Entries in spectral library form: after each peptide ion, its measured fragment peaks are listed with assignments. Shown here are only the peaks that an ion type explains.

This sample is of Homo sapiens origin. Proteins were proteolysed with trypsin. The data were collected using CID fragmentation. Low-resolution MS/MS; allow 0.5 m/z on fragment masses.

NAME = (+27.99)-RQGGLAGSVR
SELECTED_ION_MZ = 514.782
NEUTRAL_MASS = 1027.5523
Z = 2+
175.1   115 y_1; 353.2   82 b_3-NH3; 378.3   82 b_8 2+; 410.3   109 b_4-NH3; 418.3   98 y_4; 505.9   999 precursor-H2O 2+; 650.3   259 b_7-H2O; 716.5   100 y_8; 826.5   100 y_9-H2O or a_9; 844.5   91 y_9
854.6   148 b_9
//
Est. probability: 0.85

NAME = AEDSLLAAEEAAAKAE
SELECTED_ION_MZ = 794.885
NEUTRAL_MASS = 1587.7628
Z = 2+
347.3   221 y_3; 489.3   149 y_5; 560.4   133 y_6; 629.3   348 b_6; 686.1   561 b_14 2+ or y_14-H2O 2+; 700.4   303 b_7; 721.6   932 b_15 2+; 771.6   493 b_8; 772.6   134 b_8 iso1; 889.5   166 y_9
900.5   152 b_9; 960.6   173 y_10; 1073.7   146 y_11; 1100.6   201 b_11; 1101.7   151 b_11 iso1; 1171.7   427 b_12; 1172.7   184 b_12 iso1; 1242.6   999 b_13; 1243.7   302 b_13 iso1; 1370.7   741 b_14
1371.9   367 b_14 iso1
//
Est. probability: 0.99

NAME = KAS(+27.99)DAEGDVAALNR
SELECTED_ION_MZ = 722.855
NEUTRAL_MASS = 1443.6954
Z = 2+
384.3   77 y_3-H2O; 430.3   378 b_4; 473.3   190 y_4 or a_5; 501.4   93 b_5; 522.3   871 b_11 2+; 544.4   329 y_5; 545.4   78 y_5 iso1; 613.4   84 b_6-NH3; 630.4   290 b_6; 643.5   788 y_6
644.4   206 y_6 iso1; 687.5   279 b_7; 688.4   105 b_7 iso1; 714.1   999 precursor-H2O 2+; 758.5   134 y_7; 802.4   371 b_8; 803.5   96 b_8 iso1; 815.5   819 y_8; 816.6   305 y_8 iso1; 901.4   134 b_9
926.7   78 y_9-H2O; 944.6   469 y_9; 945.6   210 y_9 iso1; 972.5   110 b_10; 998.6   180 y_10-NH3; 1015.6   913 y_10; 1016.6   355 y_10 iso1; 1130.7   75 y_11; 1156.7   75 b_12; 1270.7   101 b_13
1316.8   301 y_13; 1317.8   221 y_13 iso1
//
Est. probability: 0.85